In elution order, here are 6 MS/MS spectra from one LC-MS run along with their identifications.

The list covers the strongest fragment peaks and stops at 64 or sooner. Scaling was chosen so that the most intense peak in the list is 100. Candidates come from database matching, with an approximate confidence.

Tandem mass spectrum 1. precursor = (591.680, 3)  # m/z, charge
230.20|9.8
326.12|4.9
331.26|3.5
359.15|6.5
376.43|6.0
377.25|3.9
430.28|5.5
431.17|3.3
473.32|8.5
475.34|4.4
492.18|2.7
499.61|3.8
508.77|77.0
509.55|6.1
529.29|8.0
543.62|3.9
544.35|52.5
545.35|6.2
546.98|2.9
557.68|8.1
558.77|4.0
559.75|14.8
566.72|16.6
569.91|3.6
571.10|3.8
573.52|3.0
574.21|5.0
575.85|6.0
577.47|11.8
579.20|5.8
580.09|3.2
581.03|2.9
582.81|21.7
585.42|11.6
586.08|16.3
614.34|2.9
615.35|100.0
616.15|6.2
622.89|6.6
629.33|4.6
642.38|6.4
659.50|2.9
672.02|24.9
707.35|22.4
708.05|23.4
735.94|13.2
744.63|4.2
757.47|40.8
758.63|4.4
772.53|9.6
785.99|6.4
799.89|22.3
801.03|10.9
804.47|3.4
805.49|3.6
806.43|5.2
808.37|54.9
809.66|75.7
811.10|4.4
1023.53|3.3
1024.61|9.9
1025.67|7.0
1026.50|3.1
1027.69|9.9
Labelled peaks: b7++ 615.35, y7++ 508.77, y5 544.35, b5 757.47, b8++ 672.02, y11++ 708.05, b9++ 707.35, b11++ 799.89, y8++ 566.72, precursor-H2O+++ 586.08, b10++ 735.94, b6++ or y8-H2O++ 557.68, b3 529.29, y9++ 622.89, b1 359.15, b4 642.38, y5 isotope 545.35, b2 430.28, b5 isotope 758.63, a1 331.26, y6 659.50
Hits:
* (+229.16)-EAVIDK(+229.16)DLAGQR 99%
Formula: C71[13C]8H135N19[15N]2O24
Theoretical neutral mass: 1772.0198 Da
Bonds covered: 11 of 11
Species: Paratrimastix pyriformis

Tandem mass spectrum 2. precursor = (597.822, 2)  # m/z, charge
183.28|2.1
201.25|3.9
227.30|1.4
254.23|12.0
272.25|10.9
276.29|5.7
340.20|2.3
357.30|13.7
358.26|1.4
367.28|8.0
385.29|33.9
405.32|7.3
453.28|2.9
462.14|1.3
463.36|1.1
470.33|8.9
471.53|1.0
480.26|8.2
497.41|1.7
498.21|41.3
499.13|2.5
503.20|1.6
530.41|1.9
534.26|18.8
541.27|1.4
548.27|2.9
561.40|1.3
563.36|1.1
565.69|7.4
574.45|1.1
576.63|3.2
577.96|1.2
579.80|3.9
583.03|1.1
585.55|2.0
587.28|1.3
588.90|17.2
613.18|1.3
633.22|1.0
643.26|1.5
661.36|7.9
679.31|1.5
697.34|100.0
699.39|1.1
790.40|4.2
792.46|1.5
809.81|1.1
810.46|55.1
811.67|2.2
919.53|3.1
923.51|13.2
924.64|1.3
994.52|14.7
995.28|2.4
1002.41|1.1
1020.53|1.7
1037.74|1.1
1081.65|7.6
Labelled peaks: y5 697.34, y6 810.46, y8++ or b5 498.21, b4 385.29, y4 534.26, precursor-H2O++ 588.90, y8 994.52, a4 357.30, y7 923.51, b3-H2O 254.23, b3 272.25, a5 470.33, b5-H2O 480.26, b4-H2O 367.28, b6 661.36, y9 1081.65, y3 405.32, y2 276.29, b7 790.40, b2 201.25, b8 919.53, y7-H2O++ 453.28, y5-H2O++ 340.20, b2-H2O 183.28, b9 1020.53, y7 isotope 924.64
Hits:
* ISALIYEETR 99%
Formula: C53H87N13O18
Theoretical neutral mass: 1193.6292 Da
Bonds covered: 9 of 9
Species: Paratrimastix pyriformis

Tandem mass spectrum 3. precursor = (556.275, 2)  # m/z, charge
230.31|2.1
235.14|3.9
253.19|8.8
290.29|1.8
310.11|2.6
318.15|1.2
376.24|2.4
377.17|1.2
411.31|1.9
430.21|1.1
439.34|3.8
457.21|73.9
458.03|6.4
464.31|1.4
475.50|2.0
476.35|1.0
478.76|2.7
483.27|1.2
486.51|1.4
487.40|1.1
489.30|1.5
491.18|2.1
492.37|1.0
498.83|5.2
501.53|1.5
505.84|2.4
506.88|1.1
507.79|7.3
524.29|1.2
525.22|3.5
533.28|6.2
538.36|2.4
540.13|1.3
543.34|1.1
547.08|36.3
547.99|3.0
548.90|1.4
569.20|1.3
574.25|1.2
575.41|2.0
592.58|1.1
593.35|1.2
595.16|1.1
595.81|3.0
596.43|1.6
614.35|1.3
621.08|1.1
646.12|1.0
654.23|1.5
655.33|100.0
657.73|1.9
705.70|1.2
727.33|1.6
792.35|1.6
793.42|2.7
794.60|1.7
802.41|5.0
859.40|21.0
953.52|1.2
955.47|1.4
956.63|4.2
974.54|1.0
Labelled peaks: b3 655.33, y4 457.21, precursor-H2O++ 547.08, b5 859.40, y2 253.19, y4 isotope 458.03, b4 802.41, b6 956.63, y2-H2O 235.14, y3 310.11
Hits:
* (+229.16)-YFDFGPH 98%
Formula: C52[13C]4H71N10[15N]O13
Theoretical neutral mass: 1110.5337 Da
Bonds covered: 4 of 6
Species: Paratrimastix pyriformis

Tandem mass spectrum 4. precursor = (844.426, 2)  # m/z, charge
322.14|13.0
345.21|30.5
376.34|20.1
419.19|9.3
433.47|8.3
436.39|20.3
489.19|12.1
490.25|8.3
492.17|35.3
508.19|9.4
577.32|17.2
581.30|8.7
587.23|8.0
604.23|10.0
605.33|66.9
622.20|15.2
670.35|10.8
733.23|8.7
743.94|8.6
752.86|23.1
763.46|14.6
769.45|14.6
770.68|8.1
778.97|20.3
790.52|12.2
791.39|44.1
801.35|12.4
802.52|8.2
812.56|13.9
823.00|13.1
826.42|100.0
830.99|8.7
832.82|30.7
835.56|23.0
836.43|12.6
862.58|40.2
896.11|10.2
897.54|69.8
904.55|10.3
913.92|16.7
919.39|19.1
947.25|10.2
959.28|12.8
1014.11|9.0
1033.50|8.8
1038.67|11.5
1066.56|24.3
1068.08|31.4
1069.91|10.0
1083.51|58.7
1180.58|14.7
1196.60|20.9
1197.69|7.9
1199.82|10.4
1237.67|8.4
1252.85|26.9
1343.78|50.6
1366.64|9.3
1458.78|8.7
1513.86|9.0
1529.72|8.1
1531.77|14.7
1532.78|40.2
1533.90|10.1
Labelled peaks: y7 826.42, y8 897.54, b3 605.33, y9 1083.51, y11 1343.78, b4 791.39, b5 862.58, b2 492.17, b1 345.21, b7 1066.56, precursor-H2O++ 835.56, y10 1196.60, y3 436.39, b6 919.39, a3 577.32, y5 622.20, y6 769.45, a4 763.46, y2 322.14, y5-H2O 604.23, b10 1366.64, y3-NH3 419.19, b11 1513.86, b3-H2O 587.23, y10 isotope 1197.69
Hits:
* (+229.16)-DFLWAGFGQ(+0.98)NFR 95%
Formula: C78[13C]4H111N18[15N]O20
Theoretical neutral mass: 1686.8357 Da
Bonds covered: 10 of 11
Species: Paratrimastix pyriformis

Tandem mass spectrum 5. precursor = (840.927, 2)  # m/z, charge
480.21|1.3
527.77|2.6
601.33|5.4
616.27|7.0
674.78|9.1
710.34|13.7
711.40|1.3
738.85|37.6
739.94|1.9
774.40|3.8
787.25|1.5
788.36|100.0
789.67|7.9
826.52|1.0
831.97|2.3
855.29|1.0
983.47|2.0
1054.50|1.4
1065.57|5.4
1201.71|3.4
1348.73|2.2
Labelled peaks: b4 616.27, y11 1065.57, b10 1201.71, precursor-H2O++ 831.97, b11 1348.73, b8 983.47, b9 1054.50, y5 480.21
Hits:
* (+229.16)-GDDVPAAQAFFAGVS 90%
Formula: C73[13C]4H114N17[15N]O24
Theoretical neutral mass: 1679.8358 Da
Bonds covered: 5 of 14
Species: Paratrimastix pyriformis

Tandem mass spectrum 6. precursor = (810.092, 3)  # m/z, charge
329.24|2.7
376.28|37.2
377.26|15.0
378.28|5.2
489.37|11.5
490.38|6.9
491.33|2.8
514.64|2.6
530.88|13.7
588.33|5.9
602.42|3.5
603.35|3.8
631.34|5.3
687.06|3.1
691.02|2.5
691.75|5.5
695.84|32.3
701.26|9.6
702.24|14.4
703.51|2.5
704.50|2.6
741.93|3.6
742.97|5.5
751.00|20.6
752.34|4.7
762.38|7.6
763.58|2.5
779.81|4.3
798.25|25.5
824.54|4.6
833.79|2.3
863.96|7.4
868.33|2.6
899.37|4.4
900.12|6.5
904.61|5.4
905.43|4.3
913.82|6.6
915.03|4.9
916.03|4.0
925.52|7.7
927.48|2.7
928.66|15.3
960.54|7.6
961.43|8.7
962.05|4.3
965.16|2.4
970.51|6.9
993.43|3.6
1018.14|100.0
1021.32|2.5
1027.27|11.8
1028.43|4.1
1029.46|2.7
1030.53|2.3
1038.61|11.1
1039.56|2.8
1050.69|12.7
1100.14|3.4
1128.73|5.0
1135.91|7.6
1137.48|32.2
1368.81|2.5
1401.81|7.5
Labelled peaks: b16-H2O++ 1018.14, y1 376.28, b11++ 695.84, y10++ 751.00, b7 928.66, b5 702.24, y16++ 1050.69, b16++ 1027.27, y2 489.37, y6 1038.61, y9++ 701.26, b15-H2O++ 961.43, y5 925.52, y4 762.38, y9 1401.81, y12++ 863.96, b15++ 970.51, b4 631.34, b12++ 752.34, y13++ 899.37, y15++ 993.43, y3 602.42, y6 isotope 1039.56, b1 329.24, y4 isotope 763.58, y14++ 965.16
Hits:
* (+229.16)-VNGMAPEVPEDIYC(+57.02)LIK(+229.16) with a sodium ion in place of a proton (+21.982 Da); the site is not settled 90%
Species: Paratrimastix pyriformis

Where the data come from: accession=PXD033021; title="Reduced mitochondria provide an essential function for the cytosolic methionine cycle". Species sampled: Paratrimastix pyriformis. Conditions of this sample: material: cells; tmt channels: differential centrifugation subcellular fractions (LOPIT). Digested with trypsin. Fragmentation was carried out by CID, with Orbitrap Fusion as the instrument. Fragments were measured at unit resolution, so match them within 0.5 m/z.